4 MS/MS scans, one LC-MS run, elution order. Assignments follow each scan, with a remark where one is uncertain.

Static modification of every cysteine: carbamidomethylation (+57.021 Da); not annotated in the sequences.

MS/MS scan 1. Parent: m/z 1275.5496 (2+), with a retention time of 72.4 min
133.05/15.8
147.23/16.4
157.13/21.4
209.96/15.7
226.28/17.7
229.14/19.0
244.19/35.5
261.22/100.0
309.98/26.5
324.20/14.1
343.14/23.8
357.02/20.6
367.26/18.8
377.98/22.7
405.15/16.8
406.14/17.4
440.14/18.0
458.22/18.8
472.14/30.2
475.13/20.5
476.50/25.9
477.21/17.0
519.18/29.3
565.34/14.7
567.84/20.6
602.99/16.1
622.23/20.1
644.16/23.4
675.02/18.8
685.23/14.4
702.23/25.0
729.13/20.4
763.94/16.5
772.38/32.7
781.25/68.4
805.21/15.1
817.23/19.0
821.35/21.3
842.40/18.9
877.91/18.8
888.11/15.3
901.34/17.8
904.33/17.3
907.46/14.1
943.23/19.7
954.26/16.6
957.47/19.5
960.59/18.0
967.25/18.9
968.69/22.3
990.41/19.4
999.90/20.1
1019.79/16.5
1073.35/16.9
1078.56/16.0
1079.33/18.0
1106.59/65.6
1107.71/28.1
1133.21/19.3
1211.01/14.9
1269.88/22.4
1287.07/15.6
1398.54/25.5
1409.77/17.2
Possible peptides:
1. ASYGSGGNSQNQEYSSDDNIDVNK at M+1 | confident
Modifications: none | Theoretical neutral mass: 2548.0586 Da | Protein's organism: Saccharomyces cerevisiae
Ions assigned: y1 at 147.23, y2-NH3 at 244.19, y2 at 261.22, y3-NH3 at 343.14, y4-NH3 at 458.22, y4 at 475.13, y6-NH3 at 685.23, y6 at 702.23, y13++ at 763.94, b9 at 781.25, y7 at 817.23, y10 at 1106.59, y10 M+1 at 1107.71, y12 at 1398.54

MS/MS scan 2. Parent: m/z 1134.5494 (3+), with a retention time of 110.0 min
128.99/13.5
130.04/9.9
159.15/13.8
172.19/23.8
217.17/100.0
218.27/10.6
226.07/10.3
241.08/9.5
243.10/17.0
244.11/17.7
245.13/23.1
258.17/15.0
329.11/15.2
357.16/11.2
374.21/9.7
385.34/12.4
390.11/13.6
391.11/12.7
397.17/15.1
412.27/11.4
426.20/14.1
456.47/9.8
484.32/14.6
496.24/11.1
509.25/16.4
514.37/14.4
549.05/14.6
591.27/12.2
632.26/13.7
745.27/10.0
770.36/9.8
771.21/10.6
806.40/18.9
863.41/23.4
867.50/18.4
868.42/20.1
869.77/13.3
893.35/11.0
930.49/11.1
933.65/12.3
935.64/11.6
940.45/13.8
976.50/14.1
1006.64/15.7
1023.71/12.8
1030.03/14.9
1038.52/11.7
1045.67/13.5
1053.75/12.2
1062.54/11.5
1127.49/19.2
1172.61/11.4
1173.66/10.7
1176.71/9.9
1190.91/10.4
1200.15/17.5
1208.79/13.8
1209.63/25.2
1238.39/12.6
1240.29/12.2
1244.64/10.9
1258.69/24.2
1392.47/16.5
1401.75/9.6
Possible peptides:
1. MLEEGNNVYEIQDLEKRS(+79.97)PVIGSSLENEK at M+1 | fairly confident
Modifications: phosphorylation on S18 | Theoretical neutral mass: 3399.5905 Da | Protein's organism: Saccharomyces cerevisiae
Ions assigned: a2 at 217.17, b2 at 245.13, y2-H2O at 258.17, b3 at 374.21, y3 at 390.11, y5 at 632.26, b7-NH3 at 771.21, y7 at 806.40, y8 at 863.41, y16++ at 933.65, y9 at 976.50, y19-H3PO4++ at 1062.54, y11 at 1172.61, y21-H3PO4++ at 1208.79

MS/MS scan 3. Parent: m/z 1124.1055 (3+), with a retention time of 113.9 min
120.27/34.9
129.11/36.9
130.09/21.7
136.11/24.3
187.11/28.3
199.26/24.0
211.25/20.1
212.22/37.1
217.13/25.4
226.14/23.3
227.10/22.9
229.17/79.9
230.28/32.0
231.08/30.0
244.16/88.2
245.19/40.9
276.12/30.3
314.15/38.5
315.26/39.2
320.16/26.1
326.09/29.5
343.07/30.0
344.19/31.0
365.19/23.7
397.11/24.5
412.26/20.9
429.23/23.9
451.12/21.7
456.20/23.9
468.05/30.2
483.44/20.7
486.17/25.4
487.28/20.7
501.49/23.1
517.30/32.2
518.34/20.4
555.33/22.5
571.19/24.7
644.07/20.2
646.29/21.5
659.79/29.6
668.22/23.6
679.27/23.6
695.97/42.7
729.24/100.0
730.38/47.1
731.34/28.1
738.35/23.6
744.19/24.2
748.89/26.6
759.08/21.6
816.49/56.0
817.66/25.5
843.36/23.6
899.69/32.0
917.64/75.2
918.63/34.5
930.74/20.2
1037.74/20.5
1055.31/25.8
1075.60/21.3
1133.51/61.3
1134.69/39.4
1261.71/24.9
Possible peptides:
1. NNNINS(+79.97)NSDDDDDEFGDFQSETSPDTTAPK at M+1 | tentative
2. NNNINSNS(+79.97)DDDDDEFGDFQSETSPDTTAPK at M+1 | doubtful
3. NNNIN(+0.98)SNSDDDDDEFGDFQS(+79.97)ETSPDTTAPK | doubtful
Ions assigned (best match): Imm-F at 120.27, y1-H2O at 129.11, y2-H2O at 226.14, b2 at 229.17, y2 at 244.16, y3 at 315.26, b3-NH3 at 326.09, b3 at 343.07, y7++ at 365.19, b4 at 456.20, y5 at 517.30, y7 at 729.24, y7 M+1 at 730.38, y8 at 816.49, y8 M+1 at 817.66, y9 at 917.64, y9 M+1 at 918.63, b18++ at 1055.31, y11 at 1133.51, y11 M+1 at 1134.69, y12 at 1261.71

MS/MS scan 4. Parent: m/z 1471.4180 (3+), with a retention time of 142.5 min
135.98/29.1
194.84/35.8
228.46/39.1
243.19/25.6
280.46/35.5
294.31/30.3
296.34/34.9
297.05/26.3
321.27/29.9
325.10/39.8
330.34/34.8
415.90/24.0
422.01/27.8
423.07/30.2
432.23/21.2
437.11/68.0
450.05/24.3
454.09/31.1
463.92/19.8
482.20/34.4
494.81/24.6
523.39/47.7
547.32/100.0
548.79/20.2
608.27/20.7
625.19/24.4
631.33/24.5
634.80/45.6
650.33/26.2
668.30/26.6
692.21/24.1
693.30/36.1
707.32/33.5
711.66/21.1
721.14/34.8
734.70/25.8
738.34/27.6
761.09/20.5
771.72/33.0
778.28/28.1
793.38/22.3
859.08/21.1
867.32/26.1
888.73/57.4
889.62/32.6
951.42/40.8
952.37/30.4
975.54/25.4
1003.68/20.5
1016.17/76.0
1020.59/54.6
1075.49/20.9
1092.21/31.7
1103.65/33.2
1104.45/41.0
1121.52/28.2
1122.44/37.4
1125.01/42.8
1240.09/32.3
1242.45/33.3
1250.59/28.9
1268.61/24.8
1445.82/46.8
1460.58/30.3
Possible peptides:
1. EVAHNVQELTPQVEAVTPLINEPEPLPTPEAQIS(+79.97)IPESSK at M+1 | leaning
2. EVAHNVQELTPQVEAVTPLINEPEPLPT(+79.97)PEAQISIPESSK at M+1 | doubtful
Protein's organism: Saccharomyces cerevisiae
Ions assigned (best match): y3 at 321.27, y8-H3PO4++ at 422.01, y4-H2O at 432.23, b4 at 437.11, y4 at 450.05, y5 at 547.32, b6 at 650.33, b7 at 778.28, b9-NH3 at 1003.68, b9 at 1020.59, b10 at 1121.52, y20++ at 1122.44, y11-H2O at 1250.59, y11 at 1268.61, b13 at 1445.82

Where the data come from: Sample: Saccharomyces cerevisiae. The protein sample was treated with trypsin for digestion. The mass spectrometer used for acquisition was Orbitrap Fusion Lumos. The fragment scans are low resolution (about ±0.5 m/z).